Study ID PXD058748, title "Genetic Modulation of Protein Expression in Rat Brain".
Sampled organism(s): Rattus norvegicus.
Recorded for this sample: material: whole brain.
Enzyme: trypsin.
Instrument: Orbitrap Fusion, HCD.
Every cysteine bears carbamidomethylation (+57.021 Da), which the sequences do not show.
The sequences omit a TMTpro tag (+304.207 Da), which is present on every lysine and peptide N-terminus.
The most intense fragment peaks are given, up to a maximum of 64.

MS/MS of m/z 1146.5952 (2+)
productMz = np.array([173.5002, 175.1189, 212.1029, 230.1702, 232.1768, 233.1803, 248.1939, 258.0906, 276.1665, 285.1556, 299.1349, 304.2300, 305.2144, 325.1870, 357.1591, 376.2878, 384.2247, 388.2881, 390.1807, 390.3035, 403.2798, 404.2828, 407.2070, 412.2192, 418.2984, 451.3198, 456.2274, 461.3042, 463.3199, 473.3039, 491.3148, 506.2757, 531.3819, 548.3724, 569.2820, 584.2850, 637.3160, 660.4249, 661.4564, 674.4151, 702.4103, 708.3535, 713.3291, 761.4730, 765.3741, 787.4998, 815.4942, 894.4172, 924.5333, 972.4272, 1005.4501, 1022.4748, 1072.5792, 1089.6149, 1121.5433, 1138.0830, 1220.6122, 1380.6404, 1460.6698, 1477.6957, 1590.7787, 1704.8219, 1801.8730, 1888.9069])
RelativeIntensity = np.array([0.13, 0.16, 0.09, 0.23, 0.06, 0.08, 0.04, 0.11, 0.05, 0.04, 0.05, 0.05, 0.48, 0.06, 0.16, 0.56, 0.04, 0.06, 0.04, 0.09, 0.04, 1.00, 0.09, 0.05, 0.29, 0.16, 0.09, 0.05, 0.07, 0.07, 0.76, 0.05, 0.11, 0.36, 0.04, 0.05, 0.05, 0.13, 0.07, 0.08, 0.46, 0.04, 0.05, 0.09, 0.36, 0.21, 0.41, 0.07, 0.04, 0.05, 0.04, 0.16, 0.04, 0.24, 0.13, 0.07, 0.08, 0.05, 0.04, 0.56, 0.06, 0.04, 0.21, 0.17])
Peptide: VSPNLPCVVQEGAMVMTR
Probability correct: 0.99
Mods: only the fixed ones; Formula: C91[13C]7H167N25[15N]2O29S3; Share of listed intensity explained: 75%; Backbone bonds with an ion: 17 of 17; Protein: Pyrroline-5-carboxylate reductase 3 (Pycr3, Q5PQJ6); Protein positions: 123-140; Stretches of unproven order: none
Annotation:
ion	m/z
y1	175.12
PN internal	212.10
PC internal	258.09
y2	276.17
SPN internal	299.13
cleaved tag	305.21
PNL internal	325.19
PCV internal	357.16
a1	376.29
y3-NH3	390.18
b1	404.28
y3	407.21
SPNL internal	412.22
PCVV internal	456.23
a2	463.32
b2-H2O	473.30
b2	491.31
y4	506.28
PCVVQ internal	584.29
y5	637.32
a4	674.42
b4	702.41
y6	708.35
PCVVQE internal	713.33
y7	765.37
a5	787.50
b5	815.49
y8	894.42
y9-NH3	1005.45
y9	1022.47
b7	1072.58
y10	1121.54
precursor-NH3^2	1138.08
y11	1220.61
y12	1380.64
y13-NH3	1460.67
y13	1477.70
y14	1590.78
y15	1704.82
y16	1801.87
y17	1888.91